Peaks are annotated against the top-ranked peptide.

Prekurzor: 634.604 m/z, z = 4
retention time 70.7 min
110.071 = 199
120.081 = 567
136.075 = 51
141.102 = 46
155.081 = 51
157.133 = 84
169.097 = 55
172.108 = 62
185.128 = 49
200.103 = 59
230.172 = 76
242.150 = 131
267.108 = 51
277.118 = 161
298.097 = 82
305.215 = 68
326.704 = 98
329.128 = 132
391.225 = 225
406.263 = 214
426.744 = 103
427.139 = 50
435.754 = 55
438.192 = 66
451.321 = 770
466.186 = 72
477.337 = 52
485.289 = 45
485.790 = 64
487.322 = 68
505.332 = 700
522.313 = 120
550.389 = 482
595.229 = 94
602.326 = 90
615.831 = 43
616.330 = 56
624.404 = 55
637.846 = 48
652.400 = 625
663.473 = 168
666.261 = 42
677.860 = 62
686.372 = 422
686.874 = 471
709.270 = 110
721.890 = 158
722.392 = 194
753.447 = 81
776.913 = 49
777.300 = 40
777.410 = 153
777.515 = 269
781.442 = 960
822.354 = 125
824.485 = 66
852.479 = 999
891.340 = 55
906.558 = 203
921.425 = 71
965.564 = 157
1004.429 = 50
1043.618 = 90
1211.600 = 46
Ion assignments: [(451.321, "y1"), (550.389, "y2"), (663.473, "y3"), (777.515, "y4"), (906.558, "y5"), (1043.618, "y6"), (522.313, "y6^2"), (602.326, "y7^2"), (637.846, "y8^2"), (686.372, "y9^2"), (721.890, "y10^2"), (406.263, "b1"), (505.332, "b2"), (652.400, "b3"), (781.442, "b4"), (852.479, "b5"), (965.564, "b6"), (677.860, "y9-NH3^2"), (776.913, "y11-H2O^2"), (777.410, "y11-NH3^2"), (487.322, "b2-H2O"), (477.337, "a2"), (624.404, "a3"), (753.447, "a4"), (824.485, "a5"), (141.102, "int. AP-CO"), (157.133, "int. AL-CO"), (169.097, "int. AP"), (172.108, "int. QA-CO"), (185.128, "int. AL"), (200.103, "int. QA"), (242.150, "int. LQ"), (267.108, "int. HE"), (277.118, "int. FE"), (298.097, "int. C[+57.0215]H"), (329.128, "int. PAC[+57.0215]"), (427.139, "int. C[+57.0215]HE"), (466.186, "int. PAC[+57.0215]H"), (595.229, "int. PAC[+57.0215]HE"), (709.270, "int. PAC[+57.0215]HEN"), (110.071, "imm(H)"), (120.081, "imm(F)"), (305.215, "cleaved tag"), (686.874, "y9^2 M+1"), (722.392, "y10^2 M+1")]
Best candidate: [+304.2071]-TVFEALQAPAC[+57.0215]HENLVK[+304.2071]
Confidence: 0.99
Calculated mass: 2534.3812 Da
Matched intensity: 88%
From protein: AP-2 complex subunit alpha-2 (AP2A2, O94973)

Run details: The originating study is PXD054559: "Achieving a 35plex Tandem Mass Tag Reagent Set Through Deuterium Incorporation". The biological source of the sample is Homo sapiens. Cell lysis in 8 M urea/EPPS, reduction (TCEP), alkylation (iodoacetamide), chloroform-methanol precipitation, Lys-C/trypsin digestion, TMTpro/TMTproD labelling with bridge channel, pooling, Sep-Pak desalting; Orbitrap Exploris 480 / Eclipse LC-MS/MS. The sample: material: cells. The sample was digested using trypsin. The fragmentation method was HCD.